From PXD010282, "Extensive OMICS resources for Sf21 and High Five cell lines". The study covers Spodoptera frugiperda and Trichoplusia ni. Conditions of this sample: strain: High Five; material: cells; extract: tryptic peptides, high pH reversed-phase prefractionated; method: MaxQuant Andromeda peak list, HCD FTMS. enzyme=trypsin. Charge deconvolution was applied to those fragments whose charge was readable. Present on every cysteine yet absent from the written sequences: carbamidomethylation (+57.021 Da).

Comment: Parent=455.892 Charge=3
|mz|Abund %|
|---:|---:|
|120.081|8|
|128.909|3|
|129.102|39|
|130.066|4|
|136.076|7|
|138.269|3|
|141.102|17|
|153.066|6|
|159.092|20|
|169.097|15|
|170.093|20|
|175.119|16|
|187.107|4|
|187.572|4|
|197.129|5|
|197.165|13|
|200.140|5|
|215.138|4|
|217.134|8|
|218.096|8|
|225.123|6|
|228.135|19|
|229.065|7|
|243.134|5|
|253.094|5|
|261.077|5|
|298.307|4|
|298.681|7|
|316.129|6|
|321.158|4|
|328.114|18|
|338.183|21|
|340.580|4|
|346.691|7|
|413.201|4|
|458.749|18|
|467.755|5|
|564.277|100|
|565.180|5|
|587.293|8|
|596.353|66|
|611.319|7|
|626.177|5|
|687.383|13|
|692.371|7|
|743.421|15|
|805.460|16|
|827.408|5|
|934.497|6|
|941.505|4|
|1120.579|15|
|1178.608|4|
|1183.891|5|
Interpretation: NMWELKPEYR
Confidence in the match: 0.99
Competing matches: none
PTMs: none
Formula: C62H92N16O17S
Monoisotopic mass: 1364.6547 Da
Intensity explained: 44%
Bond coverage: 7 of 9
Precursor neutral mass: 1364.654 Da
Peak annotations: 564.28: y4, 338.18: y2, 159.09: immonium W, 458.75: y7-H2O^2, 175.12: y1, 805.46: y6, 1120.58: y8, 218.10: a2, 346.69: y5^2, 136.08: immonium Y, 229.07: b2-NH3, 692.37: y5, 934.50: y7, 225.12: int EL-H2O, 316.13: int WE, 243.13: int EL, 467.76: y7^2, 215.14: int EL-CO, 321.16: y2-NH3